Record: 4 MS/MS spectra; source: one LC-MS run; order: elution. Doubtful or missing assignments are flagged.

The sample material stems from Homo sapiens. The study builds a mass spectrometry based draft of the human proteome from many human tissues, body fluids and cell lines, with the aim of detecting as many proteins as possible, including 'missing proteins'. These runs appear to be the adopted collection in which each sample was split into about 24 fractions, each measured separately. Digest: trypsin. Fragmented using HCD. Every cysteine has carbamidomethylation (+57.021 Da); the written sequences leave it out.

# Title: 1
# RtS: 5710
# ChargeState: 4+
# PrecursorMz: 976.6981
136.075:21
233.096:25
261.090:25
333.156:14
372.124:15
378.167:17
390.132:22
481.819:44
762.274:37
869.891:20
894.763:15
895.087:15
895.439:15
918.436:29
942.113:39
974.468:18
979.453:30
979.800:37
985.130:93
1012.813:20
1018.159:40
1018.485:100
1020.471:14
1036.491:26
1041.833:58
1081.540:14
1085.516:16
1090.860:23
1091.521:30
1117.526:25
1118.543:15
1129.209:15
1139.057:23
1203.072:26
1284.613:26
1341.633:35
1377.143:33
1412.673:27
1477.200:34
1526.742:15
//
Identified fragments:
mz,ion
136.075,imm Y
233.096,a(2)
261.090,b(2)
333.156,internal NFA
372.124,b(3)-H2O
390.132,b(3)
762.274,b(6)-H2O
894.763,y(22)+++
918.436,y(23)+++
942.113,y(24)+++
974.468,y(16)++
985.130,y(25)+++
1018.159,y(26)+++
1018.485,y(26)+++ iso1
1041.833,y(27)+++
1081.540,y(18)++
1090.860,y(28)+++
1139.057,y(19)++
1203.072,y(20)++
1284.613,y(21)++
1341.633,y(22)++
1377.143,y(23)++
1412.673,y(24)++
1477.200,y(25)++
1526.742,y(26)++
Interpretation: EMEENFAVEAANYQDTIGRLQDEIQNMKEEMAR selected as M+1
Estimated probability: 0.90
Molecular formula: C162H256N46O60S3 | From protein: Vimentin (VIM, P08670)

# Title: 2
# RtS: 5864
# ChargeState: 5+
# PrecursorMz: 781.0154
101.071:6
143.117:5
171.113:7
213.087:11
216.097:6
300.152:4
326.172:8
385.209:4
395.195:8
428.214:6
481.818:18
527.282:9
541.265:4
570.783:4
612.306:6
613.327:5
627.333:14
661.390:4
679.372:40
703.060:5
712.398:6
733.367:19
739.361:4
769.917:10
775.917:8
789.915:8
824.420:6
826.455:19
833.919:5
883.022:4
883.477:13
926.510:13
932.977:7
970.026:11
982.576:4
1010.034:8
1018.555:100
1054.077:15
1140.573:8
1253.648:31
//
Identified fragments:
mz,ion
101.071,imm Q
143.117,a(2)
171.113,b(2)
213.087,internal PD
216.097,internal SQ
300.152,b(3)
326.172,internal DIP
385.209,internal VGID
428.214,b(4)
527.282,b(5)
541.265,internal PDLSQ
570.783,b(11)++
627.333,b(12)++
661.390,y(6)
679.372,y(19)+++
703.060,y(20)+++
712.398,y(13)++
733.367,b(14)++
769.917,y(14)++
789.915,b(15)++
824.420,b(16)-H2O++
826.455,y(15)++
926.510,y(17)++
932.977,b(18)++
970.026,y(18)++
982.576,y(9)
1010.034,y(19)-NH3++
1018.555,y(19)++
1054.077,y(20)++
1140.573,b(11)
1253.648,b(12)
Interpretation: VAEQVGIDRGDIPDLSQAPSSLLDALEQHLASLEGKK selected as M+1
Estimated probability: 0.90
Molecular formula: C168H279N47O59 | From protein: Phosphatidylinositol-binding clathrin assembly protein (PICALM, Q13492)

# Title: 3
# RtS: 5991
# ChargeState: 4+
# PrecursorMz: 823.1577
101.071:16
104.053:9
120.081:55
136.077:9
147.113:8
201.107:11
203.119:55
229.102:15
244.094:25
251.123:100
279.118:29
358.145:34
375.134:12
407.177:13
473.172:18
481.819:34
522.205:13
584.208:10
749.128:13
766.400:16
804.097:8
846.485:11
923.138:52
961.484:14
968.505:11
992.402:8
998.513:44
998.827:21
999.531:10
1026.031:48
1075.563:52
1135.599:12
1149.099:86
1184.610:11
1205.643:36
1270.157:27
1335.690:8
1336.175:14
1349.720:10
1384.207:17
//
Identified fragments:
mz,ion
101.071,imm Q
104.053,imm M
120.081,imm F
136.077,imm Y
147.113,y(1)
201.107,internal PM-CO
229.102,internal PM
244.094,internal QD
251.123,a(2)
279.118,b(2)
358.145,internal PME
375.134,internal MQD
407.177,b(3)
473.172,internal DPME
522.205,b(4)
766.400,y(19)+++
804.097,y(20)+++
846.485,y(14)++
923.138,y(23)+++
961.484,y(24)+++
968.505,y(16)++
1026.031,y(17)++
1075.563,y(18)++
1135.599,y(9)
1149.099,y(19)++
1205.643,y(20)++
1270.157,y(21)++
1335.690,y(22)++
1349.720,y(11)
1384.207,y(23)++
Interpretation: FMQDPMEIFVDDETKLTLHGLQQYYVK selected as M+1
Estimated probability: 0.90
Molecular formula: C150H226N34O45S2 | From protein: Spliceosome RNA helicase DDX39B (DDX39B, Q13838)

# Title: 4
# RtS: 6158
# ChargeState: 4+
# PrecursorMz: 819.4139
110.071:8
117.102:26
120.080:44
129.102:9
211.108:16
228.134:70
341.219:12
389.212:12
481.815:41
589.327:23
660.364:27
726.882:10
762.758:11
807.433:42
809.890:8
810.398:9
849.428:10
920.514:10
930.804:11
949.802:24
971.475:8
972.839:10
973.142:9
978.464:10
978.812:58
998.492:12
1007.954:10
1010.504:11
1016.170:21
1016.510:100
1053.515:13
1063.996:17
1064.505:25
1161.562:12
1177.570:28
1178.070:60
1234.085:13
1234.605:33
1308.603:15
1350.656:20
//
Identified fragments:
mz,ion
110.071,imm H
120.080,imm F
129.102,y(1)-H2O
211.108,b(2)-NH3
228.134,b(2)
341.219,b(3)
389.212,y(3)
589.327,y(5)
660.364,y(6)
807.433,y(7)
920.514,y(8)
930.804,y(24)+++
949.802,y(25)+++
978.812,y(26)+++
1016.510,y(27)+++
1178.070,b(21)++
1234.605,b(22)++
1350.656,y(12)
Interpretation: VQLSGPQ[+0.9840]EAEKYVLHMIEDGEIFASINQK
Estimated probability: 0.65
Close rivals: VQLSGPQEAEKYVLHMIEDGEIFASINQK selected as M+1, probability 0.25
From protein: COP9 signalosome complex subunit 3 (COPS3, Q9UNS2)